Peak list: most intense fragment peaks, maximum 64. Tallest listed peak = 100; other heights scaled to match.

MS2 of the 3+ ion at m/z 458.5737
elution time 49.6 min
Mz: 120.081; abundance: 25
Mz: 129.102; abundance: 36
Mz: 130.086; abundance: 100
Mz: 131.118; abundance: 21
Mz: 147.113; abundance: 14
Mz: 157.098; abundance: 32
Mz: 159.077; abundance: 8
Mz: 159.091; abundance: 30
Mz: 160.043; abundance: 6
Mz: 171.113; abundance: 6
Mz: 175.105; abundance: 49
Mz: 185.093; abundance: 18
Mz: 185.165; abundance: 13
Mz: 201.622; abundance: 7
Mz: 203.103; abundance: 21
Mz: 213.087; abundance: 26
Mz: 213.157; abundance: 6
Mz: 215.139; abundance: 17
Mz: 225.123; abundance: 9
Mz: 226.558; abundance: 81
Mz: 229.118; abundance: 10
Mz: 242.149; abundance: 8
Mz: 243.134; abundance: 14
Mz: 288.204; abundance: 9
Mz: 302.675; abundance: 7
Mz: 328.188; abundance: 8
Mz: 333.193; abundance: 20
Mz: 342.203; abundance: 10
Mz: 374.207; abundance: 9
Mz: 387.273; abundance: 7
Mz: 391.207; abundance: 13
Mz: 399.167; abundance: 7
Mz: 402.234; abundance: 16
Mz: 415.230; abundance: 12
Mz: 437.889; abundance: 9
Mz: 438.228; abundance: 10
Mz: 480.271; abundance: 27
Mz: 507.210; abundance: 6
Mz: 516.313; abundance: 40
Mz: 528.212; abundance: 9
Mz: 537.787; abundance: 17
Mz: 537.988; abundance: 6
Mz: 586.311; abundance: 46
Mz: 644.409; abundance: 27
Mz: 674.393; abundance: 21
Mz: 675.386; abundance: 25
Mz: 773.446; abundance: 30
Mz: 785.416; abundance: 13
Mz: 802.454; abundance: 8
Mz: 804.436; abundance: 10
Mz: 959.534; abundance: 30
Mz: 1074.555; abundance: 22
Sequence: TTPDWEKEVLR (confidence 0.99)
Modifications: none
Chemical formula: C61H96N16O20
Precursor mass error: +0.4 ppm
Intensity explained: 40%
Cleavages seen: 8 of 10
Residues whose order the peaks leave open: L10-R11
Assigned peaks: immonium W 159.091, a2 175.105, b2-H2O 185.093, b2 203.103, y2 288.204, internal-EVL 342.203, y3 387.273, y9 3+ 391.207, internal-PDW 399.167, y7 2+ 480.271, y4 516.313, internal-PDWE 528.212, y8 2+ 537.787, y9 2+ 586.311, y5 644.409, y6 773.446, y7 959.534, y8 1074.555

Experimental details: The origin of the sample is Fomitopsis pinicola. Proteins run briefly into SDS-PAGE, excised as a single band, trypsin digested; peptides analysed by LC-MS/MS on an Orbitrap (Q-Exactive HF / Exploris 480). The digest was prepared with trypsin. Source instrument: Orbitrap Exploris 480.